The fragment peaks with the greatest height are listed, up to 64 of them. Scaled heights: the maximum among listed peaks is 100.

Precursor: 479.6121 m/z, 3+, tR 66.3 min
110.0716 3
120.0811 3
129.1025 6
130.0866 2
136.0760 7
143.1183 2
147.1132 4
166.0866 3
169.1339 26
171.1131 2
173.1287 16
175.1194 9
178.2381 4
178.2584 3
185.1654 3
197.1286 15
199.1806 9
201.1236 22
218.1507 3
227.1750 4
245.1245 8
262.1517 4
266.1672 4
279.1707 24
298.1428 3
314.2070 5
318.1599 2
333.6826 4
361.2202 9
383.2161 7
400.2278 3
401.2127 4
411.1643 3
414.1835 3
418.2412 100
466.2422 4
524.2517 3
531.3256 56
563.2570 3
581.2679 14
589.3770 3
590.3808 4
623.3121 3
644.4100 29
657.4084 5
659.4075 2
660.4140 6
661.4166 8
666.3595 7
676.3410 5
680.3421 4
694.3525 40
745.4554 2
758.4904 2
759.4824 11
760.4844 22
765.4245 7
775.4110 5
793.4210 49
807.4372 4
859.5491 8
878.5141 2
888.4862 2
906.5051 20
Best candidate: GLSHADLVLIGVSR
Chance of being right: 0.99
Competing matches: none found
Modified residues: none; Chemical formula: C63H109N19O19; Calculated monoisotopic mass: 1435.8147 Da; Mass error: -0.2 ppm; Bond coverage: 10 of 13; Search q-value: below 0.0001
Peak annotations: 110.0716 is immonium H, 143.1183 is a2+, 171.1131 is b2+, 173.1287 is LS-CO internal, 175.1194 is y1+, 199.1806 is LI-CO internal, 201.1236 is LS internal, 227.1750 is LI internal, 245.1245 is y2-NH3+, 262.1517 is y2+, 266.1672 is y5++, 361.2202 is y3+, 400.2278 is y4-H2O+, 401.2127 is y4-NH3+, 411.1643 is SHAD internal, 418.2412 is y4+, 466.2422 is b5+, 531.3256 is y5+, 563.2570 is b6-H2O+, 581.2679 is b6+, 644.4100 is y6+, 666.3595 is a7+, 676.3410 is b7-H2O+, 694.3525 is b7+, 765.4245 is a8+, 775.4110 is b8-H2O+, 793.4210 is b8+, 878.5141 is a9+, 906.5051 is b9+

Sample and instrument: The biological material was derived from Moorella thermoacetica ATCC 39073. Sample details: strain: ATCC 39073. Protease for the digest: trypsin. Instrument: Orbitrap Fusion Lumos (fragmentation by HCD).